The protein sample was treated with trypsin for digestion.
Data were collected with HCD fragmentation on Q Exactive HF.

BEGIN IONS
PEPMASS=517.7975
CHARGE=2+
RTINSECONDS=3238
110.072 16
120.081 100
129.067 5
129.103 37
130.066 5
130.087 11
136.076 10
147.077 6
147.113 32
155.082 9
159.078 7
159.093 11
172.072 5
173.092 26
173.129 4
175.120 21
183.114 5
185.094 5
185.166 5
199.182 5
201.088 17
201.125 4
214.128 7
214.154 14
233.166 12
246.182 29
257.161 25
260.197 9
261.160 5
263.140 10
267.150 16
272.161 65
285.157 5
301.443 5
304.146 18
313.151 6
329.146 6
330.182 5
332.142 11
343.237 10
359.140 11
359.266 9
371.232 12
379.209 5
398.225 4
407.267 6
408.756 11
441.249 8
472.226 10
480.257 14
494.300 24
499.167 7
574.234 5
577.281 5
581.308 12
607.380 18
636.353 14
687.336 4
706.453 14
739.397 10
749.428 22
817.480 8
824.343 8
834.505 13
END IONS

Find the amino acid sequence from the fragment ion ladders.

The precursor at m/z 517.7975, charge 2+, has a neutral mass of 1033.580 Da.

For the y series, read from the C-terminus and start from water plus a proton (19.018):
y1 147.113: +128.095 = K
y2 260.197: +113.084 = L/I
y3 407.267: +147.070 = F
y4 494.300: +87.033 = S
y5 607.380: +113.080 = L/I
y6 706.453: +99.073 = V
y7 834.505: +128.052 = Q
The last y ion falls 200.08 short of MH+, which corresponds to a mass that would fit A + E

b ladder from the N-terminus, baseline proton = 1.007:
b2 201.088: +200.081 = a mass that would fit A + E
b3 329.146: +128.058 = Q

Together the steps give <gap 200.081>QVLSFLK, with each open stretch written as its mass. Mass does not tell L from I, so L stands for either.

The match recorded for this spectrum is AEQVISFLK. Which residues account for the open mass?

- AE: calculated 200.080, observed 200.081
Whole peptide: calculated 1033.581 Da, measured 1033.580.

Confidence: high
Assigned peaks: 120.081 imm F, 129.103 y1-H2O, 130.087 y1-NH3, 147.113 y1, 173.092 a2, 201.088 b2, 260.197 y2, 329.146 b3, 407.267 y3, 408.756 y7-H2O 2+, 494.300 y4, 607.380 y5, 706.453 y6, 817.480 y7-NH3, 834.505 y7